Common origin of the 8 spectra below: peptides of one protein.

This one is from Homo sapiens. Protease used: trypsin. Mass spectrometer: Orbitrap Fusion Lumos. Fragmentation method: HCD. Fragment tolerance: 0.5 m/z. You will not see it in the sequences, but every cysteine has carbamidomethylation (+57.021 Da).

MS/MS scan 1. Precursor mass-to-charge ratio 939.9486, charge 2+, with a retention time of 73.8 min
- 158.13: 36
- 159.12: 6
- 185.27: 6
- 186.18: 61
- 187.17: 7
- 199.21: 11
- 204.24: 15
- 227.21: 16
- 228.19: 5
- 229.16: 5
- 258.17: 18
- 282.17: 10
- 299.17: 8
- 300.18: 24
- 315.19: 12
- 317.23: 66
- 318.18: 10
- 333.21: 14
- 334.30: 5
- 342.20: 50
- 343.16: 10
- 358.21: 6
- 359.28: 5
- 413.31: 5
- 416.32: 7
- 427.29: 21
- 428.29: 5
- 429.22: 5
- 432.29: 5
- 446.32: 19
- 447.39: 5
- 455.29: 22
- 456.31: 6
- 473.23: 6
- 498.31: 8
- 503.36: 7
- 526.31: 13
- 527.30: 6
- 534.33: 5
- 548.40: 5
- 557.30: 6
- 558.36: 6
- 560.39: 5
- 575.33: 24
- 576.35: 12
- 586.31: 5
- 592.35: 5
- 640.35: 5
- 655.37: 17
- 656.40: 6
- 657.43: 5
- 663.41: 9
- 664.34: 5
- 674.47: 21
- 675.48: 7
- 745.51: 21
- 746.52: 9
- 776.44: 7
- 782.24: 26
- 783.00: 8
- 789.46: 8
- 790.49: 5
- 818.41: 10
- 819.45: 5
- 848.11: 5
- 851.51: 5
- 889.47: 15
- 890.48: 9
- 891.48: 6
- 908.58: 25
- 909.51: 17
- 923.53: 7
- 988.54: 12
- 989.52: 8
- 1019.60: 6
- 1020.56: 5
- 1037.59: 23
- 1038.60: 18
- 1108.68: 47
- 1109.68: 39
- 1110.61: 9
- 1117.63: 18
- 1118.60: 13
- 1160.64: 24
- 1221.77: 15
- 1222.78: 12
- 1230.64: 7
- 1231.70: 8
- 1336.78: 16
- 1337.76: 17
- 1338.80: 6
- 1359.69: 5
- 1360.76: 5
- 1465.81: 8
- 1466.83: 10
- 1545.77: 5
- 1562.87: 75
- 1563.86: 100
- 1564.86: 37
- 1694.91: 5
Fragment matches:
a2: 158.13
b2: 186.18
y2: 204.24
b3-H2O: 299.17
b3-NH3: 300.18
y3-H2O: 315.19
b3: 317.23
y3: 333.21
y4: 446.32
y4 iso1: 447.39
b5-NH3: 526.31
b5-NH3 iso1: 527.30
y5-H2O: 557.30
y5-NH3: 558.36
y5: 575.33
y5 iso1: 576.35
b6-H2O: 640.35
y6: 674.47
y6 iso1: 675.48
y7: 745.51
y7 iso1: 746.52
y14++: 782.24
y8: 908.58
y8 iso1: 909.51
y9-H2O: 1019.60
y9: 1037.59
y9 iso1: 1038.60
y10: 1108.68
y10 iso1: 1109.68
b10-NH3: 1117.63
b10-NH3 iso1: 1118.60
y11: 1221.77
y11 iso1: 1222.78
y12: 1336.78
y12 iso1: 1337.76
y13: 1465.81
y14-NH3: 1545.77
y14: 1562.87
What it could be:
1) NAMPEDIAEYAVEIEGK [near certain]

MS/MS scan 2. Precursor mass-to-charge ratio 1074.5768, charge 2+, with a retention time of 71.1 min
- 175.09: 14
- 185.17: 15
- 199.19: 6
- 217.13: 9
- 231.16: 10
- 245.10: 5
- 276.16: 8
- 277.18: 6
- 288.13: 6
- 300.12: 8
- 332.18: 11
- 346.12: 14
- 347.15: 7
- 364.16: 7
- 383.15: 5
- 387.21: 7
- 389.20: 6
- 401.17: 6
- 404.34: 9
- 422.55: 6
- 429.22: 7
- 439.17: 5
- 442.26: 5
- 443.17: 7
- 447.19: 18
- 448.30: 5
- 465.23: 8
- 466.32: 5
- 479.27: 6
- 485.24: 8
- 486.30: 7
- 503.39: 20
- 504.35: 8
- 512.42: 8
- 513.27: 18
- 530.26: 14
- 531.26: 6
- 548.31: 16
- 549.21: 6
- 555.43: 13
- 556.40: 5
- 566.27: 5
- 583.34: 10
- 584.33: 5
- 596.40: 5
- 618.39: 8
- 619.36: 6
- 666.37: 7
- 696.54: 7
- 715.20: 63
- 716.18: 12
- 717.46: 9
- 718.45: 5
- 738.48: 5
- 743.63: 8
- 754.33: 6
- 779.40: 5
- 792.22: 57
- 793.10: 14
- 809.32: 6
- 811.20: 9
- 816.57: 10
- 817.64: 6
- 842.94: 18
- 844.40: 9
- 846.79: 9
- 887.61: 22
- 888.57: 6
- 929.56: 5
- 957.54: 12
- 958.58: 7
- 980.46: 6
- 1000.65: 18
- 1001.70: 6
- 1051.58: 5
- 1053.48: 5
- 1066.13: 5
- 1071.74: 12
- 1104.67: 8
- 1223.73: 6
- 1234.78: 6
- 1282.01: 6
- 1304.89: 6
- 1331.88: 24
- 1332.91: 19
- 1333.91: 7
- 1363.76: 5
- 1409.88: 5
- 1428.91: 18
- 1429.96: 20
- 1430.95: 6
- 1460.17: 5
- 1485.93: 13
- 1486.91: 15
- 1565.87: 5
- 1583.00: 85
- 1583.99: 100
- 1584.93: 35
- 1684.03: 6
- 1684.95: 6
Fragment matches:
y1: 175.09
b2-H2O: 199.19
b2: 217.13
b3-H2O: 346.12
b3: 364.16
y3: 404.34
b4-H2O: 447.19
b4: 465.23
y4: 503.39
y4 iso1: 504.35
b5-H2O: 548.31
b5-H2O iso1: 549.21
b5: 566.27
y5: 618.39
y13++: 715.20
y6: 717.46
y6 iso1: 718.45
y14++: 743.63
y15++: 792.22
y7: 816.57
y7 iso1: 817.64
y8: 887.61
y8 iso1: 888.57
y9: 1000.65
y9 iso1: 1001.70
y10: 1071.74
y11: 1234.78
y12: 1331.88
y12 iso1: 1332.91
y13: 1428.91
y14: 1485.93
y14 iso1: 1486.91
y15-NH3: 1565.87
y15: 1583.00
y15 iso1: 1583.99
y16: 1684.03
y16 iso1: 1684.95
What it could be:
1) DTFTTPGPPYALAVVDVTKR [near certain]

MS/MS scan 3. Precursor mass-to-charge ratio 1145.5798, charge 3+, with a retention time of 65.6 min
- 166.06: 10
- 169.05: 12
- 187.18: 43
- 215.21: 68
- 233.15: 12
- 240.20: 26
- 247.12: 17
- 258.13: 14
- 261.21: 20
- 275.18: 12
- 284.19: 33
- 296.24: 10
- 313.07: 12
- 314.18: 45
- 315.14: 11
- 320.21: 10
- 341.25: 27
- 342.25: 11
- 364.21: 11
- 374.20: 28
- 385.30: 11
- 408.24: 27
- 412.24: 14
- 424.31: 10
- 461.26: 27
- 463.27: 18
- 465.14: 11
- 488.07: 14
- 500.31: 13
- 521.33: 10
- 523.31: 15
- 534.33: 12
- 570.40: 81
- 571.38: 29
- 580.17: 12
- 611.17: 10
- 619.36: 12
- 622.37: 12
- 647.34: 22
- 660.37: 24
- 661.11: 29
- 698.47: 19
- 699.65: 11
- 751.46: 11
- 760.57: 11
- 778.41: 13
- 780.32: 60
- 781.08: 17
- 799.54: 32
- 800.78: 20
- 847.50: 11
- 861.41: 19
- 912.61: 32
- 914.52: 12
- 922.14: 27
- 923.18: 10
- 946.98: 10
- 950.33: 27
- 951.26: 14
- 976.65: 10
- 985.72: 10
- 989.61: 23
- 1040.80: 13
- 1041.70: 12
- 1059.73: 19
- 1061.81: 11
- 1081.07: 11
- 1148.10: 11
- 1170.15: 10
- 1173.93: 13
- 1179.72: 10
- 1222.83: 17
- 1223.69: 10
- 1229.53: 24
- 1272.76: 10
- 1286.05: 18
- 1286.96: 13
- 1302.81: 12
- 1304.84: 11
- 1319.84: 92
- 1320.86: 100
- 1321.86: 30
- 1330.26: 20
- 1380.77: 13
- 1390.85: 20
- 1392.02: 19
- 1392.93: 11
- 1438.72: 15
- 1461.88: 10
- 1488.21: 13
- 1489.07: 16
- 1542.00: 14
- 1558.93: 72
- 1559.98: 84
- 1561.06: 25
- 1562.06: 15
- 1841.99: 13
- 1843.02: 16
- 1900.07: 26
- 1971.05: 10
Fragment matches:
a2: 187.18
b2: 215.21
y2-NH3: 258.13
y2: 275.18
b3-H2O: 296.24
b3: 314.18
y3: 374.20
b4: 461.26
a5: 534.33
y5: 570.40
y5 iso1: 571.38
y6: 698.47
y6 iso1: 699.65
b7: 778.41
y14++ or y22-H2O+++: 780.32
y7: 799.54
y8: 912.61
y18++: 950.33
y19++: 985.72
y9: 1059.73
b23-H2O++: 1179.72
y10: 1222.83
y10 iso1: 1223.69
y24++: 1286.05
y11-NH3: 1302.81
y11: 1319.84
y12: 1390.85
y12 iso1: 1392.02
y13: 1461.88
y14: 1558.93
y14 iso1: 1559.98
y17: 1841.99
y17 iso1: 1843.02
What it could be:
1) DVVM(ox)TDTSLTEEQAGPGEPAAPYFITKPVVQK [near certain]

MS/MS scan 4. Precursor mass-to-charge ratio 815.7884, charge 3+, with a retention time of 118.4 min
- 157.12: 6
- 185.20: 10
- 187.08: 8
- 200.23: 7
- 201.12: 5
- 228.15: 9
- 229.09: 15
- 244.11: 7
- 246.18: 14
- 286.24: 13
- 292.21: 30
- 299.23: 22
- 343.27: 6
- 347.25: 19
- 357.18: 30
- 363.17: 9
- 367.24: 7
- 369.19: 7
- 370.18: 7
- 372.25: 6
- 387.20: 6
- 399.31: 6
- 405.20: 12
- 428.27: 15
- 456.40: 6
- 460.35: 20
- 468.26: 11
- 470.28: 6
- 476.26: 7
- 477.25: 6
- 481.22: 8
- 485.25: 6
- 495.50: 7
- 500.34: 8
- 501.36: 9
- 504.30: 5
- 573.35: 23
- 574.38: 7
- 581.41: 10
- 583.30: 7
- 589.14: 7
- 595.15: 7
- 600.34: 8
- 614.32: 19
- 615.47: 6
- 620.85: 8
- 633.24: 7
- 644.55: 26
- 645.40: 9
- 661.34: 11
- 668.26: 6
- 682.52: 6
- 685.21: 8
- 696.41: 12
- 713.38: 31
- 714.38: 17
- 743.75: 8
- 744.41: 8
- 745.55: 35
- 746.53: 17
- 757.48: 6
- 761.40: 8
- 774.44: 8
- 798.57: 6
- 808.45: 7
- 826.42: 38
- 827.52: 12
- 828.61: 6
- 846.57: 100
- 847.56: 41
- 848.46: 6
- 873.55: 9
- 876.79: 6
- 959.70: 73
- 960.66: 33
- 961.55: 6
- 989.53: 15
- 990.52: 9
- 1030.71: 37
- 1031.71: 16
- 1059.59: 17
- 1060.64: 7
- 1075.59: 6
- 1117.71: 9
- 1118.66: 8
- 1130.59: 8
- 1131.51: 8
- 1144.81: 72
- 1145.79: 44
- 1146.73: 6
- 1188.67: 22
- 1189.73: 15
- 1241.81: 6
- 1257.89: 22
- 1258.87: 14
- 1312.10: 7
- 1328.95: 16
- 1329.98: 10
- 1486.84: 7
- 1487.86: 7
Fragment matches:
y2-H2O: 228.15
b2: 229.09
y2: 246.18
y3: 347.25
b3: 357.18
b4: 428.27
y4: 460.35
b5-NH3: 468.26
b5: 485.25
y5: 573.35
y5 iso1: 574.38
b6: 614.32
b6 iso1: 615.47
y6: 644.55
y6 iso1: 645.40
b7-NH3: 696.41
b7: 713.38
b7 iso1: 714.38
y7: 745.55
y7 iso1: 746.53
b8-H2O: 808.45
b8: 826.42
b8 iso1: 827.52
y8: 846.57
y8 iso1: 847.56
y9: 959.70
y9 iso1: 960.66
b9: 989.53
b9 iso1: 990.52
y10: 1030.71
y10 iso1: 1031.71
b10: 1117.71
y11: 1144.81
y11 iso1: 1145.79
b11: 1188.67
b11 iso1: 1189.73
y12: 1257.89
y12 iso1: 1258.87
y13: 1328.95
y13 iso1: 1329.98
b14: 1486.84
b14 iso1: 1487.86
What it could be:
1) LDQAGEVLYQALNAITTAILTVK [near certain]

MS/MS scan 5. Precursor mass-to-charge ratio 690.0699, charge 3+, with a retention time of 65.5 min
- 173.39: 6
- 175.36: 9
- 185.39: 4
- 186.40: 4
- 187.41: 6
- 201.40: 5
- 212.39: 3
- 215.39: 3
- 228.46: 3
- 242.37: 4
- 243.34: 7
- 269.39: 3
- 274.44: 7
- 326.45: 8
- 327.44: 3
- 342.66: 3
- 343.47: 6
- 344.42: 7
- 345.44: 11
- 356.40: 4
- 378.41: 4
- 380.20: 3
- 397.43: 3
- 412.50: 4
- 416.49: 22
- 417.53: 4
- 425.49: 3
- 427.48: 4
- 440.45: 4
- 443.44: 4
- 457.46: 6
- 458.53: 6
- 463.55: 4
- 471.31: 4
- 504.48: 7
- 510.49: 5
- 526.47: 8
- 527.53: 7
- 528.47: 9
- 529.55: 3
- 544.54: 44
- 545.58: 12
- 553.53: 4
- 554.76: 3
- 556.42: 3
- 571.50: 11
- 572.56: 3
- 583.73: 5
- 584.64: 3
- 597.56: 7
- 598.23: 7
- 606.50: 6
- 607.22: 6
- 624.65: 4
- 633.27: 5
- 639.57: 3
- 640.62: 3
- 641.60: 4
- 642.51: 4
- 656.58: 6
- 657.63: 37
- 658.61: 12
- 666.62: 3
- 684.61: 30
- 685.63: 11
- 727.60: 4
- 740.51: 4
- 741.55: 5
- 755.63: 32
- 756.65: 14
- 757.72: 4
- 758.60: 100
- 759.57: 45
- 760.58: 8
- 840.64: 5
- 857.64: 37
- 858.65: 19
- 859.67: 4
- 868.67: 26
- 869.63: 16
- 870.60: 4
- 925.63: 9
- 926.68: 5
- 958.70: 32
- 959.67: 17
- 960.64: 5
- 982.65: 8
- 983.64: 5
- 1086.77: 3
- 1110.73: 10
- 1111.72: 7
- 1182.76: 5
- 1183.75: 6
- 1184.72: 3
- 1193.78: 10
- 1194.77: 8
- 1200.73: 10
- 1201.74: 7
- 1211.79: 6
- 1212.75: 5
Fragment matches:
y1: 175.36
b2: 228.46
y2: 274.44
b3: 343.47
y3: 345.44
y4: 416.49
y4 iso1: 417.53
b4: 458.53
y5-H2O: 526.47
y5: 544.54
y5 iso1: 545.58
b5-H2O: 553.53
b5: 571.50
b12++: 606.50
y6-H2O: 639.57
y6: 657.63
y6 iso1: 658.61
b6: 684.61
b6 iso1: 685.63
b7: 755.63
b7 iso1: 756.65
y7: 758.60
y7 iso1: 759.57
y8: 857.64
y8 iso1: 858.65
b8: 868.67
b8 iso1: 869.63
b9: 925.63
b9 iso1: 926.68
y9: 958.70
y9 iso1: 959.67
b10: 982.65
b10 iso1: 983.64
y10: 1086.77
b11: 1110.73
b11 iso1: 1111.72
b12-H2O: 1193.78
b12-H2O iso1: 1194.77
y12: 1200.73
y12 iso1: 1201.74
b12: 1211.79
b12 iso1: 1212.75
What it could be:
1) KVDDLIALGGQTVTLQAAVR [very likely]

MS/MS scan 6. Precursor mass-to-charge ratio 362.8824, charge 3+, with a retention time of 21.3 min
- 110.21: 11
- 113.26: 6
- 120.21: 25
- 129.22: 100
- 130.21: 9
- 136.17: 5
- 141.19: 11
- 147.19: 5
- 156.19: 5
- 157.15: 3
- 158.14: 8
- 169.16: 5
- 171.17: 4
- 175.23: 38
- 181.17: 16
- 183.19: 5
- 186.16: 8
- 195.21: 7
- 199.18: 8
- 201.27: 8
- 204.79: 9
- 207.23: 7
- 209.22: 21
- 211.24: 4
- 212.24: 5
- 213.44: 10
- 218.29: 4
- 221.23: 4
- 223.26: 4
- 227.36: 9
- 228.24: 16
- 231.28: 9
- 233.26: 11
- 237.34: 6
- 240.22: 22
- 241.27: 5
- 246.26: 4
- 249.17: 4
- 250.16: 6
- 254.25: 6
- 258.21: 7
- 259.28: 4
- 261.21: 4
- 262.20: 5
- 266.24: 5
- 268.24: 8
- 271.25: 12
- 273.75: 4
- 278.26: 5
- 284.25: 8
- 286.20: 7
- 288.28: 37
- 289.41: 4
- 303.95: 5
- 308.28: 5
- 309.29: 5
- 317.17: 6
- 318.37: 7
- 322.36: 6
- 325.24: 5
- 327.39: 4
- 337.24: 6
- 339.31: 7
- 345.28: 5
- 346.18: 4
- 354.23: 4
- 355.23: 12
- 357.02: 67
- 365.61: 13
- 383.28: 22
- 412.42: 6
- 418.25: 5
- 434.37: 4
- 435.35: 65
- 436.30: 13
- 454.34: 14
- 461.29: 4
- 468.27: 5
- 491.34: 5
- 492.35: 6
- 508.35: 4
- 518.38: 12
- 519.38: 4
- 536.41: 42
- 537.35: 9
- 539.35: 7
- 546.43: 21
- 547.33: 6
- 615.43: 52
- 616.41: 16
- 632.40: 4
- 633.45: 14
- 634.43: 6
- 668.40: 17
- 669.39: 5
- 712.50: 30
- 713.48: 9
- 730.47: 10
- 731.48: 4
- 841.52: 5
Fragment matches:
immonium F: 120.21
y1: 175.23
b2-NH3: 211.24
b2: 228.24
y2-NH3: 271.25
y2: 288.28
b3-H2O: 339.31
precursor-H2O+++: 357.02
y3: 435.35
y3 iso1: 436.30
b4: 454.34
y4-H2O: 518.38
y4: 536.41
y4 iso1: 537.35
y5: 633.45
y6-H2O: 712.50
y6-H2O iso1: 713.48
y6: 730.47
y6 iso1: 731.48
What it could be:
1) VKEPPTFIR [near certain]

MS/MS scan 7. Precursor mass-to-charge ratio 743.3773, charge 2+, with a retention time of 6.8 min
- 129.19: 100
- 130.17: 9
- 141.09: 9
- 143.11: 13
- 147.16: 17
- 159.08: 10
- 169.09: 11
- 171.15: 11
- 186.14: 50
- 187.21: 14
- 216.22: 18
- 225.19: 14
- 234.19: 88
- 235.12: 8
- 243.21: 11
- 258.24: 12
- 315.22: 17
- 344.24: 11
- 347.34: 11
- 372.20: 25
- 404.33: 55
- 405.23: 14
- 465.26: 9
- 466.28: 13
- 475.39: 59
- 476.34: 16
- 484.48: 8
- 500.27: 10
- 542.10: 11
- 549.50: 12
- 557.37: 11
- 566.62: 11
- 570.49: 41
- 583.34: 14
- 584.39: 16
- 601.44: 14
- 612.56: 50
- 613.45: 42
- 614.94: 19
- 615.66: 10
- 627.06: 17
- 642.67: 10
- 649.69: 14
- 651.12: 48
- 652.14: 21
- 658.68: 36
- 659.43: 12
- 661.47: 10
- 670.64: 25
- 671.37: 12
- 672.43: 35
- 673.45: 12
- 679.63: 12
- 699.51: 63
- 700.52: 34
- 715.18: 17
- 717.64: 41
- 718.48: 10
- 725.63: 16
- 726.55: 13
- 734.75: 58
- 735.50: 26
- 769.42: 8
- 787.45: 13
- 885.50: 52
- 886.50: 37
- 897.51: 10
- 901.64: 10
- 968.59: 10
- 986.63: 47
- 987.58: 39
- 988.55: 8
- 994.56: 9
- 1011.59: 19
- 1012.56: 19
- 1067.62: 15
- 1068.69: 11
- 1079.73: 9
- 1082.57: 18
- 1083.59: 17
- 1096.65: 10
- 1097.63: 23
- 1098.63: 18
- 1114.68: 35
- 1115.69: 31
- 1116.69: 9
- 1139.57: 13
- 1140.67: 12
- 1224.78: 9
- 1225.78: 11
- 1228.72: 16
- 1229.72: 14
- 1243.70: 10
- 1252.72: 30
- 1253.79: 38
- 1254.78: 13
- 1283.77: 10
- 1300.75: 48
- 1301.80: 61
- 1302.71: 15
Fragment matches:
y1-H2O: 129.19
y1: 147.16
immonium W: 159.08
b2: 186.14
y2-H2O: 216.22
b3-H2O: 225.19
y2: 234.19
b3: 243.21
a4: 344.24
y3: 347.34
b4: 372.20
y4: 404.33
y4 iso1: 405.23
y5: 475.39
y5 iso1: 476.34
b5: 500.27
b11++: 570.49
b6-H2O: 583.34
b6-NH3: 584.39
b6: 601.44
y6: 612.56
y12++: 651.12
y7: 699.51
y7 iso1: 700.52
y13++: 715.18
precursor-H2O++: 734.75
b7-H2O: 769.42
b7: 787.45
y8: 885.50
y8 iso1: 886.50
y9-H2O: 968.59
y9: 986.63
b9-NH3: 994.56
b9: 1011.59
b10: 1082.57
y10-H2O: 1096.65
y10-NH3: 1097.63
y10-NH3 iso1: 1098.63
y10: 1114.68
y10 iso1: 1115.69
b11: 1139.57
b11 iso1: 1140.67
y11: 1243.70
b12: 1252.72
y12: 1300.75
What it could be:
1) GKGEQTWSHAGISK [near certain]

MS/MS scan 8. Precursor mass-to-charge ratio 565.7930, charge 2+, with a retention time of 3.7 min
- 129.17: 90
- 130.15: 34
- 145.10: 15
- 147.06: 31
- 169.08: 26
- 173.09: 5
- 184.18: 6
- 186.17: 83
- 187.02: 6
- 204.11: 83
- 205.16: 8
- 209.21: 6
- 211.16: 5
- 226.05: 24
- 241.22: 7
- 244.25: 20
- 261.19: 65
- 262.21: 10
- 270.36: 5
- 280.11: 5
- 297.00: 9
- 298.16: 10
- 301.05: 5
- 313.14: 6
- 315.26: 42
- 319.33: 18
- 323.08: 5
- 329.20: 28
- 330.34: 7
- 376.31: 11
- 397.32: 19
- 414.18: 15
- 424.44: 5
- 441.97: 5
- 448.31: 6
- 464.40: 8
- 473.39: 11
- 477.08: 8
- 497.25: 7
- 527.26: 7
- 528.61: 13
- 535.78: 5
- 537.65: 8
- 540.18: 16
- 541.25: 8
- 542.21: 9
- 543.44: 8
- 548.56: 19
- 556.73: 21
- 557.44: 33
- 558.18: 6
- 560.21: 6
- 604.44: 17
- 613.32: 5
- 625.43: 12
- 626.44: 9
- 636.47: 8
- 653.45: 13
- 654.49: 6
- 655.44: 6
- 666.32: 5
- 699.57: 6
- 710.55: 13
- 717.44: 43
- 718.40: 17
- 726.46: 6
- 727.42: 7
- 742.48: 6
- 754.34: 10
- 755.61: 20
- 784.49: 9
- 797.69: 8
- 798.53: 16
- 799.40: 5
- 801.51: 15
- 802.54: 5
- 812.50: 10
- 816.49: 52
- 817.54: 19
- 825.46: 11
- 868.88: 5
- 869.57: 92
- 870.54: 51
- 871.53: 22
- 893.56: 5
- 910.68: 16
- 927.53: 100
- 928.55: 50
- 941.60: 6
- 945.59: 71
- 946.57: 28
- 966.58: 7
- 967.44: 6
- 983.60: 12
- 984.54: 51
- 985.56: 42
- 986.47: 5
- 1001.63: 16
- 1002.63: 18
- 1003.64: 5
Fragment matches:
y1-H2O: 129.17
y1: 147.06
b2-NH3: 169.08
b2: 186.17
y2: 204.11
b3-NH3: 298.16
b3: 315.26
y3: 319.33
b4-NH3: 397.32
b4: 414.18
y4: 448.31
y8++: 473.39
b5: 527.26
precursor-H2O++: 556.73
y5: 604.44
b6-NH3: 666.32
y6: 717.44
y6 iso1: 718.40
a7: 784.49
y7-H2O: 798.53
b7: 812.50
y7: 816.49
y7 iso1: 817.54
b8: 927.53
b8 iso1: 928.55
y8: 945.59
y8 iso1: 946.57
b9-H2O: 966.58
b9: 984.54
What it could be:
1) GQEVIREDGK [near certain]

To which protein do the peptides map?
Titin (TTN, Q8WZ42).